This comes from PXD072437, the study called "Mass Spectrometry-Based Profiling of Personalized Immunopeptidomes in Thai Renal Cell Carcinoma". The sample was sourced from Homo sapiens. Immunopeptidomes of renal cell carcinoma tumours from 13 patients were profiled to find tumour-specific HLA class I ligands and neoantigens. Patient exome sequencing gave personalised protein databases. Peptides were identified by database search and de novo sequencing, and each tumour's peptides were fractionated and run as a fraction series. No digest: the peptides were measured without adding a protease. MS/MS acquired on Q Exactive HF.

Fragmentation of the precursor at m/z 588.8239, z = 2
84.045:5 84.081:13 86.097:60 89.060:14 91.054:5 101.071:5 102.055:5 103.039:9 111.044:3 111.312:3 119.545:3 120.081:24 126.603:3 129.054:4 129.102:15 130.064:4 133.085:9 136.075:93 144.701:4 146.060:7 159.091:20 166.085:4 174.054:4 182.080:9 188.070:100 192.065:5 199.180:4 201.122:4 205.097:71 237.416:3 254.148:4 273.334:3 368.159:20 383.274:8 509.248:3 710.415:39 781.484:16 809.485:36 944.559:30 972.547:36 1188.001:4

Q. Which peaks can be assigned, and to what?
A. 205.10 = y1; 368.16 = y2; 383.27 = b3; 710.42 = b6; 809.49 = b7; 972.55 = b8; 199.18 = a2; 944.56 = a8; 84.05 = immonium E-H2O; 86.10 = immonium L/I; 102.06 = immonium E; 136.08 = immonium Y; 159.09 = immonium W

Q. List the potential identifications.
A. LLRPTEVYW
Confidence in the match: high
Alternative assignments: none found

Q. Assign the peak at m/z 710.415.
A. Peak at m/z 710.415, assigned b6: the first 6 residues (LLRPTE), charge 1+.

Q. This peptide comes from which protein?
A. mRNA (2'-O-methyladenosine-N(6)-)-methyltransferase (PCIF1, Q9H4Z3), residues 168 to 176.

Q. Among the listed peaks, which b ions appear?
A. b3, b6, b7 and b8.